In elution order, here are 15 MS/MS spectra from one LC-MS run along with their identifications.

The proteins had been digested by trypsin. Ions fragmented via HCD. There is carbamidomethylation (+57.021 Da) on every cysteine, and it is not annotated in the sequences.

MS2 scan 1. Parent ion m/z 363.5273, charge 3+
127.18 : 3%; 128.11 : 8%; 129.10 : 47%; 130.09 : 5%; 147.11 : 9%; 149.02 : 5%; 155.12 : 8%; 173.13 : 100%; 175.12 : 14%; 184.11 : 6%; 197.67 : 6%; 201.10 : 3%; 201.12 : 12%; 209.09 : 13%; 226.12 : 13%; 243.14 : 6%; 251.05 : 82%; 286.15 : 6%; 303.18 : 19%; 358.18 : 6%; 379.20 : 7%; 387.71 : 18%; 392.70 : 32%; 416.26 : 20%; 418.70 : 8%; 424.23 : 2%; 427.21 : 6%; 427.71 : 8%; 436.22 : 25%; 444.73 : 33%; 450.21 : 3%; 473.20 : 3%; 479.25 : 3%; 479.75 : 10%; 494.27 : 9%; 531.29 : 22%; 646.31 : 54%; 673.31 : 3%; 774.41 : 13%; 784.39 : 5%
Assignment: TVNKDDIQR
Match confidence: 99%
Runners-up: none in contention
Mods: none; Theoretical neutral mass: 1087.5622 Da; Bonds covered: 8 of 8; Measured neutral mass: 1087.560 Da
What each peak is: 173.13 -> a2, 175.12 -> y1, 201.12 -> b2, 243.14 -> int(NK), 286.15 -> y2-NH3, 303.18 -> y2, 379.20 -> y6-NH3^2+, 387.71 -> y6^2+, 416.26 -> y3, 436.22 -> y7-NH3^2+, 444.73 -> y7^2+, 473.20 -> int(NKDD), 494.27 -> y8^2+, 531.29 -> y4, 646.31 -> y5, 673.31 -> b6, 774.41 -> y6

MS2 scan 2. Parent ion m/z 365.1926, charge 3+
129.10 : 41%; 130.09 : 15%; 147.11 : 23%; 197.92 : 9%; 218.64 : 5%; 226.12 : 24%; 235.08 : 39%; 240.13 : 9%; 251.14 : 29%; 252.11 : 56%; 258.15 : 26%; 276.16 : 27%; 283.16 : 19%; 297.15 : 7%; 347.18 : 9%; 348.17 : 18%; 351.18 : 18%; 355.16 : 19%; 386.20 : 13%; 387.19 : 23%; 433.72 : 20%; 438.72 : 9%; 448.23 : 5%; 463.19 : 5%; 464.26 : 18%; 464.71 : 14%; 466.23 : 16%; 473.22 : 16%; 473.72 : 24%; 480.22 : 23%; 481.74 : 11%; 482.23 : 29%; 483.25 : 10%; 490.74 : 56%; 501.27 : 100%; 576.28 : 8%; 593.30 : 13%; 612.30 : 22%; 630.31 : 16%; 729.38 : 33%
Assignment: LNHVEPQEK
Match confidence: 99%
Runners-up: none in contention
Mods: none; Theoretical neutral mass: 1092.5564 Da; Bonds covered: 7 of 8; Measured neutral mass: 1092.556 Da
What each peak is: 129.10 -> y1-H2O, 130.09 -> y1-NH3, 147.11 -> y1, 226.12 -> int(PQ), 251.14 -> y4^2+, 252.11 -> int(NH), 258.15 -> y2-H2O, 276.16 -> y2, 297.15 -> b5^2+, 347.18 -> b3-H2O, 348.17 -> b3-NH3, 351.18 -> int(NHV), 355.16 -> int(EPQ), 386.20 -> y3-H2O, 387.19 -> y3-NH3, 433.72 -> y7^2+, 464.26 -> b4, 480.22 -> int(NHVE), 481.74 -> y8-H2O^2+, 482.23 -> y8-NH3^2+, 483.25 -> y4-H2O, 490.74 -> y8^2+, 501.27 -> y4, 576.28 -> b5-NH3, 593.30 -> b5, 612.30 -> y5-H2O, 630.31 -> y5, 729.38 -> y6

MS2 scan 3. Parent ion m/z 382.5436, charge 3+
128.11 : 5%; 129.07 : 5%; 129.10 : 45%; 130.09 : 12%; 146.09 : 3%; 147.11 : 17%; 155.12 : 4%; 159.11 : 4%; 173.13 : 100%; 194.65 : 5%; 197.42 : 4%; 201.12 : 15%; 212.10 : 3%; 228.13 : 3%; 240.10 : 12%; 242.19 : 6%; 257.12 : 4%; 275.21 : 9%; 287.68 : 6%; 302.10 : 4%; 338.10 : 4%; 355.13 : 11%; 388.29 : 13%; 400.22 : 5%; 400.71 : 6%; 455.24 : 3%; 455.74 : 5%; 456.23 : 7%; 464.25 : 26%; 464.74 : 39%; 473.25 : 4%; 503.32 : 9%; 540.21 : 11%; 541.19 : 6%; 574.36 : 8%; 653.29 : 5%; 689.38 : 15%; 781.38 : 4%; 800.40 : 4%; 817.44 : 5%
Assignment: TVQQDADLKK
Match confidence: 99%
Runners-up: none in contention
Mods: none; Theoretical neutral mass: 1144.6088 Da; Bonds covered: 8 of 9; Measured neutral mass: 1144.609 Da
What each peak is: 129.10 -> y1-H2O, 130.09 -> y1-NH3, 147.11 -> y1, 173.13 -> a2, 194.65 -> y3^2+, 201.12 -> b2, 228.13 -> int(VQ), 242.19 -> int(LK), 257.12 -> int(QQ), 275.21 -> y2, 287.68 -> y5^2+, 302.10 -> int(DAD), 388.29 -> y3, 400.22 -> y7-H2O^2+, 400.71 -> y7-NH3^2+, 464.25 -> y8-H2O^2+, 464.74 -> y8-NH3^2+, 473.25 -> y8^2+, 503.32 -> y4, 574.36 -> y5, 689.38 -> y6, 817.44 -> y7

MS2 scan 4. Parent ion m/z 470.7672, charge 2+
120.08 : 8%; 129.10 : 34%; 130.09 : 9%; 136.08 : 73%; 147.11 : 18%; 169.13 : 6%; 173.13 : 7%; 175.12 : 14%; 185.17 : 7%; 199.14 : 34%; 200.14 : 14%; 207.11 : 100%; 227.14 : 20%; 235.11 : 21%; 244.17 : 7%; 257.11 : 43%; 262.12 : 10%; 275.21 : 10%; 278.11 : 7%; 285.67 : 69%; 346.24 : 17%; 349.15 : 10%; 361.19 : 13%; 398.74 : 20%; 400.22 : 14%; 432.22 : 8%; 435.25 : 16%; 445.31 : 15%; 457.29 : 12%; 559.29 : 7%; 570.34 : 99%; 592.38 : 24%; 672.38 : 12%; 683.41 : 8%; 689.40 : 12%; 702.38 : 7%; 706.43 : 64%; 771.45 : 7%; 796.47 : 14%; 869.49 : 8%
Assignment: AYNFVAKK
Match confidence: 99%
Runners-up: none in contention
Mods: none; Theoretical neutral mass: 939.5178 Da; Bonds covered: 7 of 7; Measured neutral mass: 939.520 Da
What each peak is: 120.08 -> immonium F, 129.10 -> y1-H2O, 130.09 -> y1-NH3, 136.08 -> immonium Y, 147.11 -> y1, 200.14 -> int(AK), 207.11 -> a2, 235.11 -> b2, 262.12 -> int(NF), 275.21 -> y2, 278.11 -> int(YN), 346.24 -> y3, 349.15 -> b3, 361.19 -> int(NFV), 432.22 -> int(NFVA), 435.25 -> y7^2+, 445.31 -> y4, 592.38 -> y5, 689.40 -> y6-NH3, 706.43 -> y6, 869.49 -> y7

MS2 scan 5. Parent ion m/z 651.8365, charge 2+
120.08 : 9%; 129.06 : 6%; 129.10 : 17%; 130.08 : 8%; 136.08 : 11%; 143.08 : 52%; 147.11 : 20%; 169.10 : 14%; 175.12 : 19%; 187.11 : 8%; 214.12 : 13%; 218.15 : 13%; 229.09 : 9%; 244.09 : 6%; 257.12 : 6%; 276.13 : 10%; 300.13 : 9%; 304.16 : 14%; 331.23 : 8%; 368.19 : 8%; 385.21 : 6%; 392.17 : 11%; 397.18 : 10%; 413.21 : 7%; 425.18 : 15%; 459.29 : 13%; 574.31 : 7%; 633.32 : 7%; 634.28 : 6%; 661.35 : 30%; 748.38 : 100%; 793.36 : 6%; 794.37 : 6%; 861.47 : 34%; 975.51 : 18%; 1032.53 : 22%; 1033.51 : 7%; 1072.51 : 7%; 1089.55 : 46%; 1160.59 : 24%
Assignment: AAAGGNLSSDQLAK
Match confidence: 99%
Runners-up: none in contention
Mods: none; Theoretical neutral mass: 1301.6575 Da; Bonds covered: 11 of 13; Measured neutral mass: 1301.658 Da
What each peak is: 129.06 -> int(AG), 129.10 -> y1-H2O, 130.08 -> y1-NH3, 143.08 -> b2, 147.11 -> y1, 214.12 -> b3, 218.15 -> y2, 257.12 -> int(AAGG), 331.23 -> y3, 425.18 -> b6-NH3, 459.29 -> y4, 661.35 -> y6, 748.38 -> y7, 861.47 -> y8, 975.51 -> y9, 1032.53 -> y10, 1089.55 -> y11, 1160.59 -> y12

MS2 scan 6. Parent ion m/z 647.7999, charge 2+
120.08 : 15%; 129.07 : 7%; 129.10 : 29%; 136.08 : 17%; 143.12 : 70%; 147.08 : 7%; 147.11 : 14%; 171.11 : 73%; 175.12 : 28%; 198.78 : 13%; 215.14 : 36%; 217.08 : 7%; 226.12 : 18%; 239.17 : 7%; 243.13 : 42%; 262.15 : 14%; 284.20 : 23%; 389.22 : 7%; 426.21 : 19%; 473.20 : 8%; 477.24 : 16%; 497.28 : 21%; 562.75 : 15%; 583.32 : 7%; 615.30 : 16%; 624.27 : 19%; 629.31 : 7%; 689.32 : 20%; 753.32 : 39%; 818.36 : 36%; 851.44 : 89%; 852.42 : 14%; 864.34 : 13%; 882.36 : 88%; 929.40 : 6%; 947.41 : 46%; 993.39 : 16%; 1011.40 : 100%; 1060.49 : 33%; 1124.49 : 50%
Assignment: AVIEEEM[Oxidation]TNSR
Match confidence: 99%
Runners-up: none in contention
Mods: oxidation on M7; Theoretical neutral mass: 1293.5871 Da; Bonds covered: 8 of 10; Measured neutral mass: 1293.585 Da
What each peak is: 143.12 -> a2, 171.11 -> b2, 175.12 -> y1, 215.14 -> int(IE-CO), 243.13 -> int(IE), 262.15 -> y2, 284.20 -> b3, 477.24 -> y4, 562.75 -> y9^2+, 624.27 -> y5, 689.32 -> y6-CH4SO, 753.32 -> y6, 818.36 -> b7, 864.34 -> y7-H2O, 882.36 -> y7, 947.41 -> y8-CH4SO, 993.39 -> y8-H2O, 1011.40 -> y8, 1060.49 -> y9-CH4SO, 1124.49 -> y9

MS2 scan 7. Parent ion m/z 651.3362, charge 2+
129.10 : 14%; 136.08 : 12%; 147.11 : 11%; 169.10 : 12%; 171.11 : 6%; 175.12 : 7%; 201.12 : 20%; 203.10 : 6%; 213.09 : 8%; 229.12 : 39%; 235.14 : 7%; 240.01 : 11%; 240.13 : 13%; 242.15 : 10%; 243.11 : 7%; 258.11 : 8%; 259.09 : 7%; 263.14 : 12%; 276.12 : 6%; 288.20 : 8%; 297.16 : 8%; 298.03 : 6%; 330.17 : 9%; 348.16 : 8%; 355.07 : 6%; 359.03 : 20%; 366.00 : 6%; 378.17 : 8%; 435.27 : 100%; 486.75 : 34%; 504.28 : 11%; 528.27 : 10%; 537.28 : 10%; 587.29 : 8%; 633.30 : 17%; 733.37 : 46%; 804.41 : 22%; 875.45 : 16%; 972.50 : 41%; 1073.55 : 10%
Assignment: VETPAAPESTTAK
Match confidence: 99%
Runners-up: none in contention
Mods: none; Theoretical neutral mass: 1300.6511 Da; Bonds covered: 6 of 12; Measured neutral mass: 1300.658 Da
What each peak is: 129.10 -> y1-H2O, 147.11 -> y1, 169.10 -> int(PA), 201.12 -> a2, 203.10 -> int(TT), 229.12 -> b2, 240.13 -> int(PAA), 330.17 -> b3, 486.75 -> y10^2+, 528.27 -> y11-H2O^2+, 537.28 -> y11^2+, 733.37 -> y7, 804.41 -> y8, 875.45 -> y9, 972.50 -> y10, 1073.55 -> y11

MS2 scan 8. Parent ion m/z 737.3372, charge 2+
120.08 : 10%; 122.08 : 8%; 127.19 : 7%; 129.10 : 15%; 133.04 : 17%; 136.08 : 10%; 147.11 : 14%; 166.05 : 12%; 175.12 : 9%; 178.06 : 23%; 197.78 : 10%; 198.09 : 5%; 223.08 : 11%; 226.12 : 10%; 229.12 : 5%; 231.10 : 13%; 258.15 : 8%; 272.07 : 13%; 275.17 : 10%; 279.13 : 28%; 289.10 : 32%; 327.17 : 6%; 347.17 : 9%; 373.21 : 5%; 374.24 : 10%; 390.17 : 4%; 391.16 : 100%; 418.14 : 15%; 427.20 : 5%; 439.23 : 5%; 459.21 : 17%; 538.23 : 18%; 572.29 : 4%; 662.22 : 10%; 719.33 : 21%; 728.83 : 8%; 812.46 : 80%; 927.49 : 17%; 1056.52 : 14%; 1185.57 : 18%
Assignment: CQEEDPGANVVQK
Match confidence: 99%
Runners-up: none in contention
Mods: only the fixed ones; Theoretical neutral mass: 1472.6566 Da; Bonds covered: 7 of 12; Measured neutral mass: 1472.660 Da
What each peak is: 129.10 -> y1-H2O, 133.04 -> a1, 147.11 -> y1, 226.12 -> int(PGA), 258.15 -> y2-NH3, 272.07 -> b2-NH3, 275.17 -> y2, 289.10 -> b2, 374.24 -> y3, 418.14 -> b3, 439.23 -> int(PGANV), 662.22 -> b5, 728.83 -> parent-NH3^2+, 812.46 -> y8, 927.49 -> y9, 1056.52 -> y10, 1185.57 -> y11

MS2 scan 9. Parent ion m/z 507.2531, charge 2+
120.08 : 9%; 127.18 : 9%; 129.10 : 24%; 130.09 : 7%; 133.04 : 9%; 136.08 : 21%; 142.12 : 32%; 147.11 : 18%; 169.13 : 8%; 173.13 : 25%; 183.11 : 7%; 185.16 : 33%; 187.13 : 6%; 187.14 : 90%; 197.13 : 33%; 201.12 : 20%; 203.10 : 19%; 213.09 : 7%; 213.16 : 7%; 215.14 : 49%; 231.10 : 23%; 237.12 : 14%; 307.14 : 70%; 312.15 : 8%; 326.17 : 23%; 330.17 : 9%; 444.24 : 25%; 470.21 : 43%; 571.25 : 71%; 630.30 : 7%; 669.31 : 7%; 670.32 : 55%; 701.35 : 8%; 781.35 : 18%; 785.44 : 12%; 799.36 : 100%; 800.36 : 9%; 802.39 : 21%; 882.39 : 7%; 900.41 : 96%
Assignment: ITEVTYCK
Match confidence: 99%
Runners-up: none in contention
Mods: only the fixed ones; Theoretical neutral mass: 1012.4899 Da; Bonds covered: 7 of 7; Measured neutral mass: 1012.492 Da
What each peak is: 129.10 -> y1-H2O, 130.09 -> y1-NH3, 133.04 -> immonium C(cam), 136.08 -> immonium Y, 147.11 -> y1, 173.13 -> int(VT-CO), 183.11 -> int(VT-H2O), 187.14 -> a2, 197.13 -> b2-H2O, 201.12 -> int(VT), 203.10 -> int(TE-CO), 213.09 -> int(TE-H2O), 215.14 -> b2, 231.10 -> int(TE), 307.14 -> y2, 312.15 -> int(TEV-H2O), 326.17 -> b3-H2O, 330.17 -> int(TEV), 470.21 -> y3, 571.25 -> y4, 670.32 -> y5, 781.35 -> y6-H2O, 799.36 -> y6, 900.41 -> y7

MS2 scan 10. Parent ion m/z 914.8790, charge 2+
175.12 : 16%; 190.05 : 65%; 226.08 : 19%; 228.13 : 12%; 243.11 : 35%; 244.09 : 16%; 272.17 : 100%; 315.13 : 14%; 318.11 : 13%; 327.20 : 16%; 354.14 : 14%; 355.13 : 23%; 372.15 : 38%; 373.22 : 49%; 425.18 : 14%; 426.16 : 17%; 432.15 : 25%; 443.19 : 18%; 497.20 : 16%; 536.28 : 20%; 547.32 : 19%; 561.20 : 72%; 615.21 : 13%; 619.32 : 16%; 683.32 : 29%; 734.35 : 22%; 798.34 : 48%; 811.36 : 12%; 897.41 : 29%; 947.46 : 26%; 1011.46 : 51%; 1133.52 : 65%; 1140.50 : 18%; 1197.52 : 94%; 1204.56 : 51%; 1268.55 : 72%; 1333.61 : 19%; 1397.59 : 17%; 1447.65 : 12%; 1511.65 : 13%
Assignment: [Acetyl]-M[Oxidation]QNEAGENVDM[Oxidation]YTPR
Match confidence: 99%
Runners-up: none in contention
Mods: acetylation on the N-terminus, oxidation on M1 and oxidation on M11; Theoretical neutral mass: 1827.7404 Da; Bonds covered: 14 of 14; Measured neutral mass: 1827.743 Da
What each peak is: 175.12 -> y1, 190.05 -> b1, 226.08 -> int(NE-H2O), 243.11 -> int(QN), 244.09 -> int(NE), 272.17 -> y2, 315.13 -> int(NEA), 318.11 -> b2, 354.14 -> int(QNE-H2O), 372.15 -> int(QNE), 373.22 -> y3, 432.15 -> b3, 443.19 -> int(QNEA), 497.20 -> b4-CH4SO, 536.28 -> y4, 561.20 -> b4, 615.21 -> b5-NH3, 619.32 -> y5-CH4SO, 683.32 -> y5, 734.35 -> y6-CH4SO, 798.34 -> y6, 897.41 -> y7, 947.46 -> y8-CH4SO, 1011.46 -> y8, 1133.52 -> y10-CH4SO, 1140.50 -> y9, 1197.52 -> y10, 1204.56 -> y11-CH4SO, 1268.55 -> y11, 1333.61 -> y12-CH4SO, 1397.59 -> y12, 1447.65 -> y13-CH4SO, 1511.65 -> y13

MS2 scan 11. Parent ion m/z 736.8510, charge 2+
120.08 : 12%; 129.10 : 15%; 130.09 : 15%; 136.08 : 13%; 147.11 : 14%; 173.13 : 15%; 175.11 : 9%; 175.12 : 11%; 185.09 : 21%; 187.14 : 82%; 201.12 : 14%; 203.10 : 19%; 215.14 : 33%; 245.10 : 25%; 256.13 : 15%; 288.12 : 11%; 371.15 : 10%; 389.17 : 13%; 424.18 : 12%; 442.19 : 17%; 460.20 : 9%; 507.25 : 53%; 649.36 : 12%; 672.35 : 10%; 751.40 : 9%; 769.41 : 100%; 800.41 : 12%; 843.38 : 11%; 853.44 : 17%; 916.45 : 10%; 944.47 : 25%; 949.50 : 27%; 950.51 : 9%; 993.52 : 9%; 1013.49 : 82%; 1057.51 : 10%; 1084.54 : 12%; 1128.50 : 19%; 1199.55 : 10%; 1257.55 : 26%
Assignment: TTADAPM[Oxidation]PPDEALK
Match confidence: 99%
Runners-up: none in contention
Mods: oxidation on M7; Theoretical neutral mass: 1471.6865 Da; Bonds covered: 7 of 13; Measured neutral mass: 1471.687 Da
What each peak is: 129.10 -> y1-H2O, 130.09 -> y1-NH3, 147.11 -> y1, 175.11 -> a2, 185.09 -> b2-H2O, 203.10 -> b2, 245.10 -> int(PM[Oxidation]), 256.13 -> b3-H2O, 288.12 -> int(TAD), 371.15 -> b4-H2O, 389.17 -> b4, 442.19 -> b5-H2O, 460.20 -> b5, 507.25 -> y9^2+, 751.40 -> y7-H2O, 769.41 -> y7, 916.45 -> y8, 949.50 -> y9-CH4SO, 1013.49 -> y9, 1084.54 -> y10, 1199.55 -> y11

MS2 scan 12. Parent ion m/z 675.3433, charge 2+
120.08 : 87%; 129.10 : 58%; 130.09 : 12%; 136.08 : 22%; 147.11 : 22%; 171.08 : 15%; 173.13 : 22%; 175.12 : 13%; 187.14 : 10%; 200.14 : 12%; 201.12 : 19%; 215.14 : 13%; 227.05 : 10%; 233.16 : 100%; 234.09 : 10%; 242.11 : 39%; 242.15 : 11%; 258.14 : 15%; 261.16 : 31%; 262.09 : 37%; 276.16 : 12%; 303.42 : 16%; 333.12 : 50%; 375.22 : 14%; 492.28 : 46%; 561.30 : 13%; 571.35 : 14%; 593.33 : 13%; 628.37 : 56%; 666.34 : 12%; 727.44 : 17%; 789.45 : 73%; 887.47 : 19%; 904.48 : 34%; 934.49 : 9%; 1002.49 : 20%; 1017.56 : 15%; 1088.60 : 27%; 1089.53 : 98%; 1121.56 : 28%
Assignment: FLSDCVGPVVEK
Match confidence: 99%
Runners-up: none in contention
Mods: only the fixed ones; Theoretical neutral mass: 1348.6697 Da; Bonds covered: 9 of 11; Measured neutral mass: 1348.672 Da
What each peak is: 120.08 -> immonium F, 129.10 -> y1-H2O, 130.09 -> y1-NH3, 147.11 -> y1, 173.13 -> int(LS-CO), 201.12 -> int(LS), 233.16 -> a2, 258.14 -> y2-H2O, 261.16 -> b2, 276.16 -> y2, 375.22 -> y3, 571.35 -> y5, 628.37 -> y6, 666.34 -> parent-H2O^2+, 727.44 -> y7, 887.47 -> y8, 1002.49 -> y9, 1089.53 -> y10

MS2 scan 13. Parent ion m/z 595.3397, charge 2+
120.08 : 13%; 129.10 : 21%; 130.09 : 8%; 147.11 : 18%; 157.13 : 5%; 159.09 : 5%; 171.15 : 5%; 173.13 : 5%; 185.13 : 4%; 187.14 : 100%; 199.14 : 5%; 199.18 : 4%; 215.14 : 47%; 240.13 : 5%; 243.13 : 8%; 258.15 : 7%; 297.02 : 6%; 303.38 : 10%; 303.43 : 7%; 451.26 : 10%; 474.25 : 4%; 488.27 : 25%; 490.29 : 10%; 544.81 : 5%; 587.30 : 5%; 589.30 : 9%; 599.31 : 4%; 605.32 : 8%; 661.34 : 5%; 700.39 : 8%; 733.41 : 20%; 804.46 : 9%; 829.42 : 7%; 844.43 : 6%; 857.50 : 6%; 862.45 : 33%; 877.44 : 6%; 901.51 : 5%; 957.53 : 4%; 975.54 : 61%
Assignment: TIIEKDTLEK
Match confidence: 99%
Runners-up: none in contention
Mods: none; Theoretical neutral mass: 1188.6602 Da; Bonds covered: 7 of 9; Measured neutral mass: 1188.665 Da
What each peak is: 129.10 -> y1-H2O, 130.09 -> y1-NH3, 147.11 -> y1, 187.14 -> a2, 215.14 -> b2, 243.13 -> int(IE), 258.15 -> y2-H2O, 488.27 -> y8^2+, 490.29 -> y4, 544.81 -> y9^2+, 587.30 -> y5-H2O, 605.32 -> y5, 700.39 -> b6, 733.41 -> y6, 844.43 -> y7-H2O, 862.45 -> y7, 957.53 -> y8-H2O, 975.54 -> y8

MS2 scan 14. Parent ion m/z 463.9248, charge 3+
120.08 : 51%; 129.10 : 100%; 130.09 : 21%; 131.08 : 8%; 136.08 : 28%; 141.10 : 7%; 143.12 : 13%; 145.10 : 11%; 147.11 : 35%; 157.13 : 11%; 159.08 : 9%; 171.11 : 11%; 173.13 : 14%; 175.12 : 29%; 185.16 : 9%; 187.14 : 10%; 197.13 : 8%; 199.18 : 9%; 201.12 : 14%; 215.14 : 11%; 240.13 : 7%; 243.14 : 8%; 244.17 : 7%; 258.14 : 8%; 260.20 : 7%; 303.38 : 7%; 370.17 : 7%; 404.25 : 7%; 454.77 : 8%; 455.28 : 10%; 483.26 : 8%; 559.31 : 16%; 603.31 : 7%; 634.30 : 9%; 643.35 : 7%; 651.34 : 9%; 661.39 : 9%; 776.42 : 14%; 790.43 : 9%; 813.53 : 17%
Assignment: TAQSIIDSGLSAVK
Match confidence: 90%
Runners-up: none in contention
Mods: none; Theoretical neutral mass: 1388.7511 Da; Bonds covered: 4 of 13; Measured neutral mass: 1388.753 Da
What each peak is: 129.10 -> y1-H2O, 130.09 -> y1-NH3, 145.10 -> a2, 147.11 -> y1, 370.17 -> b4-H2O, 404.25 -> y4, 483.26 -> b5-H2O, 661.39 -> y7, 776.42 -> y8

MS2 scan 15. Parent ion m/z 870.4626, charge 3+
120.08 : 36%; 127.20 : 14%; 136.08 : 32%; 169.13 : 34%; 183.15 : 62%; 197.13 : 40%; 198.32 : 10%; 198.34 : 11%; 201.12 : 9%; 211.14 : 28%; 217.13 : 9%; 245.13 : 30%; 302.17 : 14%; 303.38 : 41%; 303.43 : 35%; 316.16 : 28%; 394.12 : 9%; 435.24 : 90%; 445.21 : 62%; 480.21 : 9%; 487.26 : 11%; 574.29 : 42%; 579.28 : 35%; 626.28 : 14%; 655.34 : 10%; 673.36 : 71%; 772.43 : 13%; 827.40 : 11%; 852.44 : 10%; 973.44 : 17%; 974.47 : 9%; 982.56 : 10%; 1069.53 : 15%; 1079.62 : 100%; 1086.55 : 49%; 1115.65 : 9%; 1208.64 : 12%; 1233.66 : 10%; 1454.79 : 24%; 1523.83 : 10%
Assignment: EAYNGPVIEIPFAEPIPVVSPSQR
Match confidence: 90%
Runners-up: none in contention
Mods: none; Theoretical neutral mass: 2608.3537 Da; Bonds covered: 8 of 23; Measured neutral mass: 2608.366 Da
What each peak is: 120.08 -> immonium F, 136.08 -> immonium Y, 169.13 -> int(PV-CO), 183.15 -> int(IP-CO), 197.13 -> int(PV), 211.14 -> int(IP), 217.13 -> int(PF-CO), 245.13 -> int(PF), 316.16 -> int(PFA), 435.24 -> y8^2+, 445.21 -> int(PFAE), 487.26 -> y4, 574.29 -> y5, 655.34 -> y6-H2O, 673.36 -> y6, 772.43 -> y7, 827.40 -> b8-NH3, 982.56 -> y9, 1069.53 -> b10-NH3, 1079.62 -> y10, 1086.55 -> b10, 1523.83 -> y14